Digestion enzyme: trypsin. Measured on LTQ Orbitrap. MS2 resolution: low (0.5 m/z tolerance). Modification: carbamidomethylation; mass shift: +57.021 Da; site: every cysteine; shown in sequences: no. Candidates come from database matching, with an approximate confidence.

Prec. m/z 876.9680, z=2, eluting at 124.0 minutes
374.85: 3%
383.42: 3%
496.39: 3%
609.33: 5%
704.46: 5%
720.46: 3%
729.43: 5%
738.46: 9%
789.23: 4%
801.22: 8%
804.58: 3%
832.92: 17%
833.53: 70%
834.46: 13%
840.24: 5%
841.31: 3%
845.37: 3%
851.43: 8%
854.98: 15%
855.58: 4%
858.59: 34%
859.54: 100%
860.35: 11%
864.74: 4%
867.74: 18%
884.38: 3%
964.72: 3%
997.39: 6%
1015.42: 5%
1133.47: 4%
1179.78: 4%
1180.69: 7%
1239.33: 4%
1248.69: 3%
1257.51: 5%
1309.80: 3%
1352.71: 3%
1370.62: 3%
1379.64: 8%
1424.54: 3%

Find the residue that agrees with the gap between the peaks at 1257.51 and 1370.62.
Subtraction gives 113.11, which matches the residue mass of leucine or isoleucine (L/I) (113.08).

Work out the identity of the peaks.
| m/z | ion |
|---|---|
| 496.39 | y4 |
| 609.33 | y5 |
| 720.46 | y6-18 |
| 738.46 | y6 |
| 789.23 | b8 |
| 833.53 | y7-18 |
| 851.43 | y7 |
| 867.74 | precursor-18^2 |
| 884.38 | b9-18 |
| 997.39 | b10-18 |
| 1015.42 | b10 |
| 1180.69 | y10 |
| 1257.51 | b12 |
| 1309.80 | y11 |
| 1352.71 | b13-18 |
| 1370.62 | b13 |

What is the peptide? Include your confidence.
GLGTDEDTLIEILTTR(+6.02), probability 99%

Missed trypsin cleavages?
No site was missed.

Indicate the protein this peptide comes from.
Annexin A1 (Anxa1, P10107), residues 129 to 144.